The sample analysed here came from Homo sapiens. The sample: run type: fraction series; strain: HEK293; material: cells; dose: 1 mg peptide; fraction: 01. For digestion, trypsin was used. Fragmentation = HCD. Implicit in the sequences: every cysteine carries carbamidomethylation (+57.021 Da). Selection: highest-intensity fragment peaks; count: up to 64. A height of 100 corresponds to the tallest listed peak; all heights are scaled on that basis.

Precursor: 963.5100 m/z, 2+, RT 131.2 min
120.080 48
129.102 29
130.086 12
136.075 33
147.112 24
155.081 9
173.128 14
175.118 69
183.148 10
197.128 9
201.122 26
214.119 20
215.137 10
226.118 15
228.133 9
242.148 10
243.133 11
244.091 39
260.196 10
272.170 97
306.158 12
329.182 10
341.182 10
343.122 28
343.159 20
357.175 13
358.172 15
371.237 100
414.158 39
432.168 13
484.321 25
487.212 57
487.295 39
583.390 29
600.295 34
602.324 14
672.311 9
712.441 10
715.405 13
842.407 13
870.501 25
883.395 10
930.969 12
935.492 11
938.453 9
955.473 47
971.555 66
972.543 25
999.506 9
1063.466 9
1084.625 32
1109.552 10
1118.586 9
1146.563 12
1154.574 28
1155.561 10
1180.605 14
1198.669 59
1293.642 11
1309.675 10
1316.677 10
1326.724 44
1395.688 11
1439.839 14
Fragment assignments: 175.118 y(1), 272.170 y(2), 371.237 y(3), 484.321 y(4), 583.390 y(5), 712.441 y(6), 870.501 y(8), 971.555 y(9), 1084.625 y(10), 1198.669 y(11), 1326.724 y(12), 358.172 b(3), 487.212 b(4), 600.295 b(5), 842.407 b(7), 955.473 b(8), 226.118 b(2)-H2O, 938.453 b(8)-NH3, 197.128 int. VP, 214.119 int. VN, 215.137 int. LT, 228.133 int. NL, 242.148 int. LQ, 243.133 int. EL, 244.091 int. NE, 329.182 int. NLT, 343.159 int. VNE, 357.175 int. NEL
Putative peptide: (+43.01)-TVNELQNLTSAEVIVPR
P(correct): 99%
Mods: carbamylation on the N-terminus; Formula: C82H140N24O29; Theoretical neutral mass: 1925.0218 Da; Explained intensity: 60%; Cleavages seen: 13 of 16; Observed mass: 1925.005 Da